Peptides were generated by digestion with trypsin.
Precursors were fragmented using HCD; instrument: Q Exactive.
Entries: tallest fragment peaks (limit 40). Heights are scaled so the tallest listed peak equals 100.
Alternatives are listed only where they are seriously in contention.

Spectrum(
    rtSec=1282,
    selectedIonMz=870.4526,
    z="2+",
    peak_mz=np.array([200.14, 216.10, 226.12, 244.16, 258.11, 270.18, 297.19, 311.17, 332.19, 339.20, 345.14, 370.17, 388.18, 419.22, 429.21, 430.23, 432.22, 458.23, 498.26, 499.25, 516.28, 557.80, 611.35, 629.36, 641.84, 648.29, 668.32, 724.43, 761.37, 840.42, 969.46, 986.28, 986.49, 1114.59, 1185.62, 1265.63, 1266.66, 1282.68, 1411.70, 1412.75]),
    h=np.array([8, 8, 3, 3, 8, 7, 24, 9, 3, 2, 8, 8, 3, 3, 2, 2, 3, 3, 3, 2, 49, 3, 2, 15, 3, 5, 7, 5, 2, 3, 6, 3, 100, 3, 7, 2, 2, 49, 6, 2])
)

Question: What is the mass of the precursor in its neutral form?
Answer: Neutral mass: 1738.891 Da; formula: (m/z − 1.00728) × 2.

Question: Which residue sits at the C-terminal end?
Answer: Glutamine (Q)

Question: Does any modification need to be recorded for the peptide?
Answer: Negative.

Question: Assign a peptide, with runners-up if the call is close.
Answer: ISQEPAKPQLSEREQ [confident]

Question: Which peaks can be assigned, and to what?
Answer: 432.22 [y(3)+ +REQ] | 648.29 [y(5)+ +SE] | 761.37 [y(6)+ +L] | 986.49 [y(8)+ +PQ] | 1114.59 [y(9)+ +K] | 557.80 [y(9)++] | 1185.62 [y(10)+ +A] | 1282.68 [y(11)+ +P] | 641.84 [y(11)++] | 1411.70 [y(12)+ +E] | 458.23 [b(4)+] | 258.11 [y(2)-H2O+] | 969.46 [y(8)-NH3+] | 311.17 [b(3)-H2O+] | 430.23 [a(4)+] | 200.14 [internal-AK] | 216.10 [internal-SQ] | 226.12 [internal-PQ] | 297.19 [internal-PAK] | 339.20 [internal-PQL] | 345.14 [internal-SQE]

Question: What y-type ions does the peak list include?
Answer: y3, y5, y6, y8, y9, y10, y11 and y12.

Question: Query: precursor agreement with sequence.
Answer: The computed m/z is 870.4498; the error is therefore +3.3 ppm.